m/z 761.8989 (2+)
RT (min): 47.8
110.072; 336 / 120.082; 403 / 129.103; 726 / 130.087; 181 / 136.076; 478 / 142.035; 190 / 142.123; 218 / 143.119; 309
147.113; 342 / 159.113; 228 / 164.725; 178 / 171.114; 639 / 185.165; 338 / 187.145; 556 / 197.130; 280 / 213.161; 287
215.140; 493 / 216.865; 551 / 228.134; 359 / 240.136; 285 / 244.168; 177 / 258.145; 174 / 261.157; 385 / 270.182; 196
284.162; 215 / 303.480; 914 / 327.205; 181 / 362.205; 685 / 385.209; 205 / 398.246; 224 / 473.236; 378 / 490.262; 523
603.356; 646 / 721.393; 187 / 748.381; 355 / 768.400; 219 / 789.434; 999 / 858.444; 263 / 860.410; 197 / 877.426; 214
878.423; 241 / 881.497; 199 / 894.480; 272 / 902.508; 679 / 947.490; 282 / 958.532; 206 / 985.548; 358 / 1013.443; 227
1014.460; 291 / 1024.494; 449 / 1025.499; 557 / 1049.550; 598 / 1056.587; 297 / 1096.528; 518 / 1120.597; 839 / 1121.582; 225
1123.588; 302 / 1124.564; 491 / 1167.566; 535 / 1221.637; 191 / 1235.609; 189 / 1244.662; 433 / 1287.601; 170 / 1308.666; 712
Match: LTSTAM(ox)LWLQTNK, near certain, 99%
Modified residues: oxidation on M6 | Calculated mass: 1521.7861 Da | Error: -1.9 ppm | Bond coverage: 11 of 12 | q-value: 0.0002 | Precursor neutral mass: 1521.783 Da | Stretches of unproven order: L1-T2
Matched peaks:
110.072; 336 unknown / 120.082; 403 unknown / 129.103; 726 y1-H2O / 130.087; 181 y1-NH3 / 136.076; 478 unknown / 142.035; 190 unknown / 142.123; 218 unknown / 143.119; 309 unknown
147.113; 342 y1 / 159.113; 228 unknown / 164.725; 178 unknown / 171.114; 639 unknown / 185.165; 338 unknown / 187.145; 556 a2 / 197.130; 280 b2-H2O / 213.161; 287 unknown
215.140; 493 b2 / 216.865; 551 unknown / 228.134; 359 unknown / 240.136; 285 unknown / 244.168; 177 unknown / 258.145; 174 unknown / 261.157; 385 y2 / 270.182; 196 unknown
284.162; 215 b3-H2O / 303.480; 914 unknown / 327.205; 181 unknown / 362.205; 685 y3 / 385.209; 205 b4-H2O / 398.246; 224 unknown / 473.236; 378 y4-NH3 / 490.262; 523 y4
603.356; 646 y5 / 721.393; 187 unknown / 748.381; 355 unknown / 768.400; 219 unknown / 789.434; 999 y6 / 858.444; 263 unknown / 860.410; 197 unknown / 877.426; 214 unknown
878.423; 241 unknown / 881.497; 199 unknown / 894.480; 272 unknown / 902.508; 679 y7 / 947.490; 282 unknown / 958.532; 206 unknown / 985.548; 358 y8-CH4SO / 1013.443; 227 unknown
1014.460; 291 unknown / 1024.494; 449 unknown / 1025.499; 557 unknown / 1049.550; 598 y8 / 1056.587; 297 y9-CH4SO / 1096.528; 518 unknown / 1120.597; 839 y9 / 1121.582; 225 unknown
1123.588; 302 unknown / 1124.564; 491 unknown / 1167.566; 535 unknown / 1221.637; 191 y10 / 1235.609; 189 unknown / 1244.662; 433 y11-CH4SO / 1287.601; 170 unknown / 1308.666; 712 y11
Likely also present: AVVQVFEGTSGIDAK/2 at m/z 760.90, with b2 171.114, b3 270.182, y8 748.381, y9 877.426, y10 1024.494

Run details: The sample analysed here came from Drosophila melanogaster. The study examines how synthetic foldamers that mimic double-stranded DNA affect the chromatin-bound proteome, with a focus on interference with the origin recognition complex. Drosophila cells were grown with 10 µM foldamer or without foldamer for 48 h, then separated into subcellular fractions for proteomic comparison. Enzyme used for proteolysis: trypsin. Instrument used: Q Exactive HF. Fragmentation used: HCD.